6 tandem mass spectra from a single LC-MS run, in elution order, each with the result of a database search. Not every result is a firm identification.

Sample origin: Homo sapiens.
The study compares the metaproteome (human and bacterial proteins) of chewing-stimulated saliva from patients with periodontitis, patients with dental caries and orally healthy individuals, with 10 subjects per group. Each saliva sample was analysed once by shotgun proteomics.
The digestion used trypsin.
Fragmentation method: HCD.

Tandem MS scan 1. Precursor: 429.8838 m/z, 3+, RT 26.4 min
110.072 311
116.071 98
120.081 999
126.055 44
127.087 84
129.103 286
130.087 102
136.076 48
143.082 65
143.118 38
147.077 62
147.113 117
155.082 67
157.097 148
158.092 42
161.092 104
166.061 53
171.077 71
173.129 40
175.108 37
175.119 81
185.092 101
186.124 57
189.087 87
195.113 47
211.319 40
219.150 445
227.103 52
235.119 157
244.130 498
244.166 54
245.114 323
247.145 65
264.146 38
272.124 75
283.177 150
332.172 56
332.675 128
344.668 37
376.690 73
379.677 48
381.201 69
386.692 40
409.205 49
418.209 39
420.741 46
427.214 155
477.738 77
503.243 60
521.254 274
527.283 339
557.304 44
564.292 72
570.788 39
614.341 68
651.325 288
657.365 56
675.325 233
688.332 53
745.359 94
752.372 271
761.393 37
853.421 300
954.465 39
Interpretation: FVSTTTSC[+57.0215]RTK
Confidence in the match: firm
Matched intensity: 49%
Taxon: Homo sapiens
Annotation: 147.113 -> y1, 564.292 -> y4, 651.325 -> y5, 752.372 -> y6, 376.690 -> y6++, 853.421 -> y7, 427.214 -> y7++, 954.465 -> y8, 477.738 -> y8++, 521.254 -> y9++, 570.788 -> y10++, 247.145 -> b2, 129.103 -> y1-H2O, 130.087 -> y1-NH3, 116.071 -> y2-NH3++, 418.209 -> y7-H2O++, 219.150 -> a2, 161.092 -> int(ST-CO), 171.077 -> int(ST-H2O), 189.087 -> int(ST), 120.081 -> Imm-F

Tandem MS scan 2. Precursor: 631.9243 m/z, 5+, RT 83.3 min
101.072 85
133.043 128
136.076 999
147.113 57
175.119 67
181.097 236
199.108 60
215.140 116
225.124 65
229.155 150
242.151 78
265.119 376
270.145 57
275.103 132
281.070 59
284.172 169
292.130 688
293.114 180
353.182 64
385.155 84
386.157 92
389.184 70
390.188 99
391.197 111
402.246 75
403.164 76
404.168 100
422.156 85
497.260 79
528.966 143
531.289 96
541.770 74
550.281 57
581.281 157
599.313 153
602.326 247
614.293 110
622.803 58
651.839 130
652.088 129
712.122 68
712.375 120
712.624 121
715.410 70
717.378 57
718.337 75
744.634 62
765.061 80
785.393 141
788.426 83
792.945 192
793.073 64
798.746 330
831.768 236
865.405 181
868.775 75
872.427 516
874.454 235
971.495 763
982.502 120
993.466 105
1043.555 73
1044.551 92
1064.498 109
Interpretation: YEELQVTAGRHGDDLRNTKQEIAEINR
Confidence in the match: firm
Matched intensity: 38%
Annotation: 175.119 -> y1, 402.246 -> y3, 531.289 -> y4, 602.326 -> y5, 715.410 -> y6, 792.945 -> y13++, 528.966 -> y13+++, 765.061 -> y20+++, 798.746 -> y21+++, 831.768 -> y22+++, 874.454 -> y23+++, 599.313 -> y26^5, 293.114 -> b2, 422.156 -> b3, 275.103 -> b2-H2O, 265.119 -> a2, 101.072 -> Imm-Q, 136.076 -> Imm-Y

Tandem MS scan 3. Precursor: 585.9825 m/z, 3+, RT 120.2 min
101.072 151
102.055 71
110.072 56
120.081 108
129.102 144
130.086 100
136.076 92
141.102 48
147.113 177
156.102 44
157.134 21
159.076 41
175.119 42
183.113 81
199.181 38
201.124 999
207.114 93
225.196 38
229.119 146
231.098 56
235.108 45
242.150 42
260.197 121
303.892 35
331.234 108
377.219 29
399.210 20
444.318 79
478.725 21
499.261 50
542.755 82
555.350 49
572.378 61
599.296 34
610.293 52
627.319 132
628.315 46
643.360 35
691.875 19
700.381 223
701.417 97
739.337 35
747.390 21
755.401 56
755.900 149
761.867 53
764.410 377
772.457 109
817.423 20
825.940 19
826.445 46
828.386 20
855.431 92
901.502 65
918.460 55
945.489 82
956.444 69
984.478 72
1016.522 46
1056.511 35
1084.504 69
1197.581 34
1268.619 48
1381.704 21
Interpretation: DLQ[+0.9840]LRLDEAEQLALK
Confidence in the match: good
Close rivals: DLQLRLDEAEQLALK with an M+1 precursor - speculative
Deamidation and a 13C precursor both add about 1 Da.
Matched intensity: 47%
Annotation under the best match: 147.113 -> y1, 260.197 -> y2, 331.234 -> y3, 444.318 -> y4, 572.378 -> y5, 701.417 -> y6, 772.457 -> y7, 901.502 -> y8, 1016.522 -> y9, 643.360 -> y11++, 229.119 -> b2, 129.102 -> y1-H2O, 130.086 -> y1-NH3, 555.350 -> y5-NH3, 201.124 -> a2, 242.150 -> int(QL), 101.072 -> Imm-Q, 102.055 -> Imm-E

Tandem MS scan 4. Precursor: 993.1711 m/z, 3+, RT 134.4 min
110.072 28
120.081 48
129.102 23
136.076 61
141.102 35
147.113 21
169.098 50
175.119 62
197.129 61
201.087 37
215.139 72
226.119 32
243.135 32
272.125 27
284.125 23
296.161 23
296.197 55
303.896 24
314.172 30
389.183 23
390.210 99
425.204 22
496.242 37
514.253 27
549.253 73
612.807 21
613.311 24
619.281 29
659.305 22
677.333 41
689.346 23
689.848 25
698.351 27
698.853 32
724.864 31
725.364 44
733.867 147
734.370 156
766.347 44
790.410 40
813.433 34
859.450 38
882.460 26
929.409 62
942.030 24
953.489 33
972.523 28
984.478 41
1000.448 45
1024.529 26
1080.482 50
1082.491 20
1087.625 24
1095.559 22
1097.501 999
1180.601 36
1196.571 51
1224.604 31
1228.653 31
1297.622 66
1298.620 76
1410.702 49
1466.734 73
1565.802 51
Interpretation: EIAEAYLGGK[+42.0106]VHSAVITVPAYFNDSQR
Confidence in the match: firm
Matched intensity: 63%
Taxon: Homo sapiens
Annotation: 175.119 -> y1, 390.210 -> y3, 619.281 -> y5, 766.347 -> y6, 929.409 -> y7, 1000.448 -> y8, 1097.501 -> y9, 549.253 -> y9++, 1196.571 -> y10, 1297.622 -> y11, 1410.702 -> y12, 243.135 -> b2, 314.172 -> b3, 514.253 -> b5, 1080.482 -> y9-NH3, 296.161 -> b3-H2O, 425.204 -> b4-H2O, 496.242 -> b5-H2O, 659.305 -> b6-H2O, 215.139 -> a2, 141.102 -> int(PA-CO), 169.098 -> int(PA), 197.129 -> int(VP), 201.087 -> int(AE), 272.125 -> int(AEA), 110.072 -> Imm-H, 120.081 -> Imm-F, 136.076 -> Imm-Y, 1298.620 -> y11 M+1

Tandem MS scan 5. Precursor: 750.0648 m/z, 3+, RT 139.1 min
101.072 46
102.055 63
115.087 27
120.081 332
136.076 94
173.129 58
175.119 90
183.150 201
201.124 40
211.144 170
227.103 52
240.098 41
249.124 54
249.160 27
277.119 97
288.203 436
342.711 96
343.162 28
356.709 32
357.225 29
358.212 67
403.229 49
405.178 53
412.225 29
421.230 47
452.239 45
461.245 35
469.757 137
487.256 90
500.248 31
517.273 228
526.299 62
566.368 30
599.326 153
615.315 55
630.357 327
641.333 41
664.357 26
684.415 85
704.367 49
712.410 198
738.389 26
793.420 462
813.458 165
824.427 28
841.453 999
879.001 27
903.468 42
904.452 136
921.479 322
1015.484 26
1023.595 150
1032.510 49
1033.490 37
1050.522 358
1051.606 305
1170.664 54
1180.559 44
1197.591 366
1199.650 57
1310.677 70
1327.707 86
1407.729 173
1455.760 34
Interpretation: TVRQNLEPLFEQYINN[+0.9840]LR
Confidence in the match: firm
Matched intensity: 87%
Annotation: 175.119 -> y1, 288.203 -> y2, 403.229 -> y3, 517.273 -> y4, 630.357 -> y5, 793.420 -> y6, 921.479 -> y7, 461.245 -> y7++, 1050.522 -> y8, 1197.591 -> y9, 1310.677 -> y10, 1407.729 -> y11, 704.367 -> y11++, 201.124 -> b2, 357.225 -> b3, 599.326 -> b5, 712.410 -> b6, 356.709 -> b6++, 841.453 -> b7, 421.230 -> b7++, 469.757 -> b8++, 526.299 -> b9++, 1327.707 -> b11, 664.357 -> b11++, 1455.760 -> b12, 500.248 -> y4-NH3, 904.452 -> y7-NH3, 1032.510 -> y8-H2O, 1033.490 -> y8-NH3, 1180.559 -> y9-NH3, 824.427 -> b7-NH3, 412.225 -> b7-H2O++, 173.129 -> a2, 684.415 -> a6, 813.458 -> a7, 183.150 -> int(PL-CO), 211.144 -> int(PL), 227.103 -> int(EP), 249.124 -> int(FE-CO), 277.119 -> int(FE), 343.162 -> int(INN[+0.9840]), 358.212 -> int(PLF), 405.178 -> int(FEQ), 487.256 -> int(EPLF), 615.315 -> int(PLFEQ), 101.072 -> Imm-Q, 102.055 -> Imm-E, 120.081 -> Imm-F, 136.076 -> Imm-Y

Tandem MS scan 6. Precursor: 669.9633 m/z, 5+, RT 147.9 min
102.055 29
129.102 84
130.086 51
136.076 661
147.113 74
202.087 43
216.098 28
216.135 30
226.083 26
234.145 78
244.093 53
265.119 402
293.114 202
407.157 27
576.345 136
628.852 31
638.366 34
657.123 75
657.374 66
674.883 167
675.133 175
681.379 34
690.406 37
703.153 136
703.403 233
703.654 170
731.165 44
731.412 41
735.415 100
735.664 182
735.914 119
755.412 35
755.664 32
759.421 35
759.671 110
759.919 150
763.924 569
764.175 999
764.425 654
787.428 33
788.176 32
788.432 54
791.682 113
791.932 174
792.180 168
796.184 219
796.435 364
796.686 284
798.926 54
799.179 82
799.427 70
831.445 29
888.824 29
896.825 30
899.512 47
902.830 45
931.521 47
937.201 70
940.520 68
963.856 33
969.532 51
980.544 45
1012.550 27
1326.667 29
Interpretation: YENELALRQSVEADINGLRRVLDELTLSK with an M+1 precursor
Confidence in the match: fair
Close rivals: YENELALRQSVEADIN[+0.9840]GLRRVLDELTLSK - speculative
Taxon: Homo sapiens
Annotation under the best match: 147.113 -> y1, 234.145 -> y2, 690.406 -> y6, 576.345 -> y15+++, 638.366 -> y17+++, 681.379 -> y18+++, 899.512 -> y24+++, 937.201 -> y25+++, 293.114 -> b2, 407.157 -> b3, 129.102 -> y1-H2O, 130.086 -> y1-NH3, 216.135 -> y2-H2O, 265.119 -> a2, 102.055 -> Imm-E, 136.076 -> Imm-Y